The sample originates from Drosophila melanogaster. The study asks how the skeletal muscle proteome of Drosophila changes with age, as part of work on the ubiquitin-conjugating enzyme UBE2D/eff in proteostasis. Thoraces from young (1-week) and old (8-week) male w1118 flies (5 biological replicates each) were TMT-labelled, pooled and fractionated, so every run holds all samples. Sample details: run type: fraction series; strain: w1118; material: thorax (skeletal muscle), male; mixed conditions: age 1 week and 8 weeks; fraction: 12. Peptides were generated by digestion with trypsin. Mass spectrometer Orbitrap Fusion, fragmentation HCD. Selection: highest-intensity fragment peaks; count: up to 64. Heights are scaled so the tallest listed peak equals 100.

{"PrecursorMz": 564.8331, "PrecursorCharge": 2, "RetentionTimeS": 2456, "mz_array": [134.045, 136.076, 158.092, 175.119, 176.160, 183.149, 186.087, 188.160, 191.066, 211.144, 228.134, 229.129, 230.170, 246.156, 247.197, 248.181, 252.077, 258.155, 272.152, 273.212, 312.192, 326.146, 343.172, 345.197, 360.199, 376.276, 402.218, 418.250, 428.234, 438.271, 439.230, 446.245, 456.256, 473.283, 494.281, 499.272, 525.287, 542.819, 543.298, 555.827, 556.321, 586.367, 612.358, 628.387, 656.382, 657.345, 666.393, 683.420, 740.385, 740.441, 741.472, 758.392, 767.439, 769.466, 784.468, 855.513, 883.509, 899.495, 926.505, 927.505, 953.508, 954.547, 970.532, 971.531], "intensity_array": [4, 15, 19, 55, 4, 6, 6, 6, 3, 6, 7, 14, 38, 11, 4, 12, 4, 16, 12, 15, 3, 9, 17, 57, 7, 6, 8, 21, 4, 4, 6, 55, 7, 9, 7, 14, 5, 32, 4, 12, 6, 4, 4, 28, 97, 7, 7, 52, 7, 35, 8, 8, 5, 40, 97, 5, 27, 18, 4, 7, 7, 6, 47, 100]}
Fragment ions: 175.119 y1, 246.156 y2, 360.199 y3, 473.283 y4, 586.367 y5, 683.420 y6, 784.468 y7, 345.197 b1, 446.245 b2, 543.298 b3, 656.382 b4, 769.466 b5, 883.509 b6, 954.547 b7, 158.092 y1-NH3, 229.129 y2-NH3, 343.172 y3-NH3, 456.256 y4-NH3, 666.393 y6-NH3, 767.439 y7-NH3, 428.234 b2-H2O, 525.287 b3-H2O, 418.250 a2, 628.387 a4, 741.472 a5, 855.513 a6, 555.827 precursor-H2O++, 556.321 precursor-NH3++, 183.149 internal PI-CO, 186.087 internal NA, 211.144 internal PI, 228.134 internal LN, 312.192 internal TPI, 438.271 internal PILN, 230.170 whole tag
Peptide: (tmt)-DTPILNAR, near certain, 99%
Modifications: a TMT 6/10/11-plex tag on the N-terminus
Formula: C46[13C]4H86N13[15N]O15
Precursor mass error: +1.3 ppm
Bond coverage: 7 of 7
Organism: Drosophila melanogaster
Residues the ladder does not order: none